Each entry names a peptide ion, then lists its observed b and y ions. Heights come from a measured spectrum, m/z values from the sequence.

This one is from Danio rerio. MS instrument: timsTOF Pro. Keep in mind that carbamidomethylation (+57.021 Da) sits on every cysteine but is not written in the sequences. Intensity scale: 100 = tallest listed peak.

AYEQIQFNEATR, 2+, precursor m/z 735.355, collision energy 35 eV
	235.108 75 "b2"
	276.167 28 "y2"
	347.204 100 "y3"
	364.150 93 "b3"
	476.246 90 "y4"
	492.209 76 "b4"
	590.289 67 "y5"
	605.293 29 "b5"
	733.352 25 "b6"
	737.358 73 "y6"
	865.416 49 "y7"
	880.420 16 "b7"
	978.500 11 "y8"
	1106.559 66 "y9"
	1235.601 13 "y10"

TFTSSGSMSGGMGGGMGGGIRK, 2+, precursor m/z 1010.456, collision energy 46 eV
	249.123 68 "b2"
	303.214 47 "y2"
	350.171 81 "b3"
	416.298 22 "y3"
	437.203 42 "b4"
	473.319 7 "y4"
	524.235 59 "b5"
	530.341 30 "y5"
	581.257 17 "b6"
	587.362 84 "y6"
	668.289 63 "b7"
	718.403 33 "y7"
	775.424 34 "y8"
	799.329 11 "b8"
	832.446 75 "y9"
	886.361 28 "b9"
	889.467 100 "y10"
	943.383 15 "b10"
	1000.404 21 "b11"
	1020.508 10 "y11"
	1077.529 52 "y12"
	1131.445 8 "b12"
	1134.551 62 "y13"
	1188.466 19 "b13"
	1221.583 15 "y14"
	1352.623 8 "y15"
	1496.677 30 "y17"

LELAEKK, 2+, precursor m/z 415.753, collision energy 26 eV
	243.134 76 "b2"
	275.208 79 "y2"
	356.218 51 "b3"
	404.250 30 "y3"
	427.255 14 "b4"
	475.287 100 "y4"
	556.298 17 "b5"
	588.372 54 "y5"
	717.414 47 "y6"

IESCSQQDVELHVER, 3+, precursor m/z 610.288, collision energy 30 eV
	243.134 16 "b2"
	304.162 26 "y2"
	327.190 36 "y5²⁺"
	330.166 19 "b3"
	391.711 48 "y6²⁺"
	403.230 37 "y3"
	441.246 26 "y7²⁺"
	490.197 17 "b4"
	498.759 37 "y8²⁺"
	540.289 24 "y4"
	562.788 39 "y9²⁺"
	577.229 25 "b5"
	626.818 14 "y10²⁺"
	653.373 97 "y5"
	670.334 69 "y11²⁺"
	705.287 7 "b6"
	750.349 20 "y12²⁺"
	782.416 100 "y6"
	793.865 85 "y13²⁺"
	833.346 34 "b7"
	858.386 65 "y14²⁺"
	881.484 28 "y7"
	948.373 21 "b8"
	996.511 50 "y8"
	1047.441 13 "b9"
	1124.569 8 "y9"
	1176.484 6 "b10"
	1252.628 31 "y10"
	1339.660 7 "y11"

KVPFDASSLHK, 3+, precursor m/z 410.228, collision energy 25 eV
	284.172 61 "y2"
	286.164 9 "y5²⁺"
	294.163 26 "b5²⁺"
	321.682 36 "y6²⁺"
	325.223 30 "b3"
	379.196 34 "y7²⁺"
	397.256 48 "y3"
	452.730 79 "y8²⁺"
	472.292 49 "b4"
	473.256 25 "b9²⁺"
	484.288 47 "y4"
	501.256 42 "y9²⁺"
	571.320 61 "y5"
	587.319 91 "b5"
	642.357 100 "y6"
	658.356 34 "b6"
	757.384 72 "y7"
	904.452 48 "y8"
	945.504 38 "b9"
	1001.505 21 "y9"

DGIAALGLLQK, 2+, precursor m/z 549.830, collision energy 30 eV
	275.171 43 "y2"
	286.140 31 "b3"
	357.177 71 "b4"
	388.255 41 "y3"
	428.214 31 "b5"
	501.340 24 "y4"
	541.298 15 "b6"
	558.361 70 "y5"
	598.320 25 "b7"
	671.445 61 "y6"
	742.482 29 "y7"
	813.519 100 "y8"
	824.488 27 "b9"
	926.603 19 "y9"

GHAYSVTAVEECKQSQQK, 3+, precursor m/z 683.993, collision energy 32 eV
	266.125 48 "b3"
	275.171 36 "y2"
	403.230 32 "y3"
	429.188 36 "b4"
	443.725 45 "b9²⁺"
	453.727 56 "y7²⁺"
	490.262 42 "y4"
	508.246 28 "b10²⁺"
	516.220 9 "b5"
	518.248 100 "y8²⁺"
	572.767 34 "b11²⁺"
	582.769 21 "y9²⁺"
	615.289 32 "b6"
	618.321 20 "y5"
	632.304 22 "y10²⁺"
	667.822 50 "y11²⁺"
	716.336 39 "b7"
	716.830 36 "b13²⁺"
	718.346 39 "y12²⁺"
	746.416 53 "y6"
	767.880 60 "y13²⁺"
	780.859 35 "b14²⁺"
	787.373 57 "b8"
	811.396 40 "y14²⁺"
	824.375 48 "b15²⁺"
	886.442 9 "b9"
	888.404 46 "b16²⁺"
	892.928 40 "y15²⁺"
	906.446 51 "y7"
	928.446 39 "y16²⁺"
	952.434 8 "b17²⁺"
	1035.489 9 "y8"
	1164.531 28 "y9"

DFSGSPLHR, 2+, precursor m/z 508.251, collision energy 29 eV
	263.103 13 "b2"
	312.178 11 "y2"
	350.135 10 "b3"
	407.156 9 "b4"
	425.262 24 "y3"
	494.188 6 "b5"
	522.315 75 "y4"
	609.347 30 "y5"
	666.368 58 "y6"
	704.325 7 "b7"
	753.400 100 "y7"

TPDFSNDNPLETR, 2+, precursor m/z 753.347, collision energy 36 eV
	276.167 35 "y2"
	314.135 100 "b3"
	405.209 88 "y3"
	461.203 22 "b4"
	518.293 8 "y4"
	548.235 42 "b5"
	615.346 24 "y5"
	729.389 21 "y6"
	777.305 15 "b7"
	844.416 7 "y7"
	891.348 67 "b8"
	958.459 33 "y8"
	1045.491 19 "y9"
	1307.586 24 "y11"